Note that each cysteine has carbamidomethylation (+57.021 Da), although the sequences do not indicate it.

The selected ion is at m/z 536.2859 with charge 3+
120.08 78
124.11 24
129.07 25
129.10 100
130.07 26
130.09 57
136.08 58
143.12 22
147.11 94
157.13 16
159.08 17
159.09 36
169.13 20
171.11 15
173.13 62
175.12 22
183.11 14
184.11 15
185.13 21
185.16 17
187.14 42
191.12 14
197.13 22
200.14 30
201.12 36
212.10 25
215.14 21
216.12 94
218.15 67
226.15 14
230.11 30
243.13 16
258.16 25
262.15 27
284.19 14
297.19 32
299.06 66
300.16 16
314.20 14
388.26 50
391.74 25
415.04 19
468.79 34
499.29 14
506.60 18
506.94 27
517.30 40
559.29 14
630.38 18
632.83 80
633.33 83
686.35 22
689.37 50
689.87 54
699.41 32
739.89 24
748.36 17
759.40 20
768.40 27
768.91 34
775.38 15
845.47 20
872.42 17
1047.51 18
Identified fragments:
- y1 +K, 147.11
- y2 +A, 218.15
- y4 +GL, 388.26
- y5 +E, 517.30
- y6 +L, 630.38
- y10²⁺, 559.29
- y11²⁺ +F, 632.83
- y12²⁺ +L, 689.37
- y13²⁺ +T, 739.89
- y14²⁺ +G, 768.40
- b2 +AG, 129.07
- b3 +T, 230.11
- y1-H2O, 129.10
- y1-NH3, 130.09
- y2-H2O, 200.14
- y2-NH3, 201.12
- y5-H2O, 499.29
- y14-H2O²⁺, 759.40
- b3-H2O, 212.10
- b13-H2O²⁺, 686.35
- int(LEG), 300.16
- Imm-F, 120.08
- y11²⁺ 13C, 633.33
- y12²⁺ 13C, 689.87
- y14²⁺ 13C, 768.91
Top candidate: AGTLFRDDTLEGLAK, near certain
Modified residues: none
Elemental formula: C70H115N19O24
Calculated monoisotopic mass: 1605.8362 Da
Precursor error: -0.2 ppm
Explained intensity: 51%
Cleavages seen: 10 of 14
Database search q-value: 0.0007
Measured neutral mass: 1605.836 Da

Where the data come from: Proteins were proteolysed with trypsin. The instrument was Q Exactive, and the fragmentation method was HCD.